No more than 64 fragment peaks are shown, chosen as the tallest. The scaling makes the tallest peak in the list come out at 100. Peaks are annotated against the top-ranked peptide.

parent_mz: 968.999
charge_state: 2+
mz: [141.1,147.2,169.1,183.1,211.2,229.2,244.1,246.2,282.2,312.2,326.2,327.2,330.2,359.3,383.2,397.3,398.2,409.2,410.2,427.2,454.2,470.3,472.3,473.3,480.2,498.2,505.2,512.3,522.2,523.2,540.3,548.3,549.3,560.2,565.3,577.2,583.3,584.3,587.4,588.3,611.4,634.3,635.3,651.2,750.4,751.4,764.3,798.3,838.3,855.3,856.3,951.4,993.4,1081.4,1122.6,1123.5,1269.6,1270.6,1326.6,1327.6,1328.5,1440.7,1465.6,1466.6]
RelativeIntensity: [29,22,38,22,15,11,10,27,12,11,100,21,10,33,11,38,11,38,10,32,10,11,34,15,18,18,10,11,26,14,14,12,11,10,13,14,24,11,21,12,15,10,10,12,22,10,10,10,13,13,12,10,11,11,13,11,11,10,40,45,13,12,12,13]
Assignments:
147.2: y1
246.2: y2
359.3: y3
472.3: y4
587.4: y5
750.4: y6
993.4: y8
1122.6: y9
1269.6: y10
635.3: y10++
1326.6: y11
169.1: b2
282.2: b3
397.3: b4
498.2: b5
611.4: b6
1465.6: b13
229.2: y2-NH3
454.2: y4-H2O
480.2: b5-H2O
141.1: a2
470.3: a5
583.3: a6
398.2: b4 M+1
751.4: y6 M+1
1123.5: y9 M+1
1270.6: y10 M+1
1466.6: b13 M+1
Sequence: APLDTLGFENEYDILVK - 99%
Modifications: none; Chemical formula: C89H137N19O29; Intensity explained: 46%; Backbone bonds with an ion: 14 of 16; From protein: Small ribosomal subunit protein uS9 (rpsI, Q110D5); Position in protein: 56-72; Stretches of unproven order: A1-P2, N10-E11

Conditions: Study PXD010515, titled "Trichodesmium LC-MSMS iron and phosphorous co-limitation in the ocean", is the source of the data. The sample was prepared from Trichodesmium erythraeum IMS101. Sample details: strain: IMS101. Proteolysis: trypsin. The instrument was Orbitrap Fusion. Low-resolution MS/MS; allow 0.5 m/z on fragment masses.